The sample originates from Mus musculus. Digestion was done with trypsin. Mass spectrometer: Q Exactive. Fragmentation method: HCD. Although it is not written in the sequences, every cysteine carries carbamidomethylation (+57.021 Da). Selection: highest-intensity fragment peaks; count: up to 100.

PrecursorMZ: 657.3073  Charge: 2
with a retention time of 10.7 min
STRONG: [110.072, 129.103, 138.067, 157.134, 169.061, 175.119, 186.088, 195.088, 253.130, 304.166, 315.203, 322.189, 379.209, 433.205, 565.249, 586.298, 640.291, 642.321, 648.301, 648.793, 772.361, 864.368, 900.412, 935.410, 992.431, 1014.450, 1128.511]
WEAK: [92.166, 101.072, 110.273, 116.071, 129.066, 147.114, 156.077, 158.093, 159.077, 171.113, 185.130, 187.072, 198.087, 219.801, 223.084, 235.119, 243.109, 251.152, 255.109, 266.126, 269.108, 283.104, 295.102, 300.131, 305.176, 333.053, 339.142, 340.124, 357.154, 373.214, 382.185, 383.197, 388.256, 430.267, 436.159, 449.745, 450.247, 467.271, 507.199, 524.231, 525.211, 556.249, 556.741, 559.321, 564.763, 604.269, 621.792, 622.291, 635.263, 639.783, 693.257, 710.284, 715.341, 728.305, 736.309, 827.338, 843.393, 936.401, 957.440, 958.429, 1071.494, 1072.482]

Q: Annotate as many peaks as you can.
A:
175.119: y1
304.166: y2
586.298: y6
715.341: y7
772.361: y8
843.393: y9
900.412: y10
957.440: y11
1014.450: y12
1071.494: y13
1128.511: y14
564.763: y14++
186.088: b2
243.109: b3
300.131: b4
357.154: b5
728.305: b10
556.249: y14-NH3++
169.061: b2-NH3
283.104: b4-NH3
339.142: b5-H2O
340.124: b5-NH3
524.231: b8-H2O
525.211: b8-NH3
710.284: b10-H2O
864.368: b12-H2O
992.431: b14-H2O
158.093: a2
648.301: precursor-H2O++
648.793: precursor-NH3++
101.072: imm(Q)

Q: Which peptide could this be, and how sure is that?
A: GQGGGGGAGEPGGAER (90%)

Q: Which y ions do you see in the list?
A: y1, y2, y6, y7, y8, y9, y10, y11, y12, y13 and y14.